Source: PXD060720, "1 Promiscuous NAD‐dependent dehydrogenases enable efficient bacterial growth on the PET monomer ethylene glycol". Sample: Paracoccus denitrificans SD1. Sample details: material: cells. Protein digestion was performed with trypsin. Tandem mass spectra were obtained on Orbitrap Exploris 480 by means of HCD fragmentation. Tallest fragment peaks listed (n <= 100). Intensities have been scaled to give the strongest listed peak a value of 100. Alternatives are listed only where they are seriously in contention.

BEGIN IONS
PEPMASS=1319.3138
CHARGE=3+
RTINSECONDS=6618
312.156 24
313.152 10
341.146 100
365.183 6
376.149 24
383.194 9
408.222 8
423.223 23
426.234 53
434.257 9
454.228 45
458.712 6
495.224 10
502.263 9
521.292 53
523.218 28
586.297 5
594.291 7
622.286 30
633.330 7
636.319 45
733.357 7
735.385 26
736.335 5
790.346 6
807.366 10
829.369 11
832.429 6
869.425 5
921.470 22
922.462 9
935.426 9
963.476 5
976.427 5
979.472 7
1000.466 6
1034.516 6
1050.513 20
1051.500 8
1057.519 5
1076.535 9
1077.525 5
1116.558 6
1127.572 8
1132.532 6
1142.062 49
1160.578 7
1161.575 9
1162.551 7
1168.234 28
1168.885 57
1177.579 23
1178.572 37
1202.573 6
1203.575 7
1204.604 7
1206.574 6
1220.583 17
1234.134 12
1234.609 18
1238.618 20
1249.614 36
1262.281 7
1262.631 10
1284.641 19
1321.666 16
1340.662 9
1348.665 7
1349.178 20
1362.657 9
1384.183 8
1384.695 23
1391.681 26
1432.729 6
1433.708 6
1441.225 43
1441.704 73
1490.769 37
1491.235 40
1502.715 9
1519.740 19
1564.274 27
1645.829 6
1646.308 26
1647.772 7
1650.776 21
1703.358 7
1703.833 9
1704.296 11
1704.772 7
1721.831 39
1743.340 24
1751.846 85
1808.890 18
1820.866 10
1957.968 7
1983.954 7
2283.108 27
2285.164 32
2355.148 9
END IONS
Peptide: GDAPLPDYFVNAQTLAPLDHVAMQAAAQEWVDSSISK
Certainty: 99%
PTMs: none
Calculated mass: 3954.9098 Da
From protein: Vitamin B12-dependent ribonucleotide reductase (Pden_0951, A1B0L8)
Taxon: Paracoccus denitrificans
Observed mass: 3954.920 Da
Order taken from the database: G1-P4, P17-D19, S34-K37
Assignments:
mz,ion
341.146,b4
1751.846,y32 2+
521.292,y5
426.234,a5
1142.062,y21 2+
454.228,b5
636.319,y6
1441.225,y27 2+
1721.831,y16
1490.769,y28 2+
1178.572,y10
1249.614,y11
622.286,internal PDYFV
523.218,internal PDYF
2283.108,y21
1564.274,y29 2+
1391.681,y13
735.385,y7
376.149,internal PDY
1743.340,y32-NH3 2+
1177.579,y22 2+
423.223,internal PLPD
1384.695,y26 2+ isotope
921.470,y8
1650.776,y15
1050.513,y9
1284.641,y24 2+
1519.740,y14
1234.134,y23 2+
829.369,b8
1820.866,y17
313.152,a4
1703.833,y16-H2O
434.257,y4
1161.575,y10-H2O isotope
1502.715,y14-NH3
1384.183,y26 2+
1348.665,y25 2+
979.472,y18 2+
1703.358,y31 2+
733.357,internal PLPDYF
1957.968,y18
1160.578,y10-H2O
1704.772,y16-NH3
1645.829,y30 2+
1057.519,b10-H2O
976.427,b9
736.335,internal PDYFVN